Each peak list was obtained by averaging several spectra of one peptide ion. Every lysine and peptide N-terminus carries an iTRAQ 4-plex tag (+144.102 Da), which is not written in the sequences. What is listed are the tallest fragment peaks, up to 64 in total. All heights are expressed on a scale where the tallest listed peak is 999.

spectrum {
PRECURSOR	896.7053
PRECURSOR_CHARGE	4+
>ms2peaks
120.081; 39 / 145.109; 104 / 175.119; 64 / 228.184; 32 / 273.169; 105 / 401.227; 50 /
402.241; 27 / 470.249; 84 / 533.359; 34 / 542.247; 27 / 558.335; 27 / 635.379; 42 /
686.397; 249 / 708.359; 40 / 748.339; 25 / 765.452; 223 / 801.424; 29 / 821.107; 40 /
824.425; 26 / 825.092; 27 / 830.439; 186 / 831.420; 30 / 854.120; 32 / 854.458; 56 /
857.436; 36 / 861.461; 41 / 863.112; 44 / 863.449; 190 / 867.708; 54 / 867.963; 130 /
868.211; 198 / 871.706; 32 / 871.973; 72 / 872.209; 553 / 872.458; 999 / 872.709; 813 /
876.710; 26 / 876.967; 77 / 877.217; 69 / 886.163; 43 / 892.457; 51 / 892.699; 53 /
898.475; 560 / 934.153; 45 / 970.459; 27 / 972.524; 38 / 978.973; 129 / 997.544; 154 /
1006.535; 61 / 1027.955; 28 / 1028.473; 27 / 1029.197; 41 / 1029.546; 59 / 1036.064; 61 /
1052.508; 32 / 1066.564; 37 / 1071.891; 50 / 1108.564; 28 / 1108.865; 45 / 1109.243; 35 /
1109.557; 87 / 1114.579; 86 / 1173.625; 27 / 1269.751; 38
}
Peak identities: 175.12 y1 +R; 402.24 y4 +AGV; 558.34 y6 +GV; 686.40 y7 +Q; 801.42 y8 +D; 898.48 y9 +P; 997.54 y10 +V; 1269.75 y11 +K; 635.38 y11²⁺; 765.45 y13²⁺ +FL; 1036.06 y18²⁺; 886.16 y23³⁺; 972.52 y26³⁺ +GSD; 273.17 b1 +Q; 401.23 b2 +Q; 970.46 b16²⁺; 1027.96 b17²⁺ +D; 863.11 b20³⁺ +FLK; 470.25 b3-H3PO4; 708.36 b12-H3PO4²⁺; 748.34 b12-H2O²⁺; 978.97 b17-H3PO4²⁺; 1052.51 b18-H3PO4²⁺; 872.21 parent-H3PO4⁴⁺; 892.46 parent-NH3⁴⁺; 533.36 int(FLK); 542.25 int(PESLD); 120.08 imm. F; 145.11 whole tag; 872.46 parent-H3PO4⁴⁺ 13C; 872.71 parent-H3PO4⁴⁺ 13C2; 892.70 parent-NH3⁴⁺ 13C; 1028.47 b17²⁺ 13C
Best match: QQS(+79.97)TGSDRLSQTPESLDFLKVPDQGVAGVR (confidence 55%); else QQSTGSDRLSQT(+79.97)PESLDFLKVPDQGVAGVR (confidence 15%); else QQSTGSDRLS(+79.97)QTPESLDFLKVPDQGVAGVR (confidence 10%); else QQSTGS(+79.97)DRLSQTPESLDFLKVPDQGVAGVR (confidence 10%)
Protein match: Unconventional myosin-Ie (Myo1e, E9Q634) | Position in protein: 999-1028 | Organism: Mus musculus

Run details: The sample under study is from Mus musculus. Precursor fragmentation: HCD.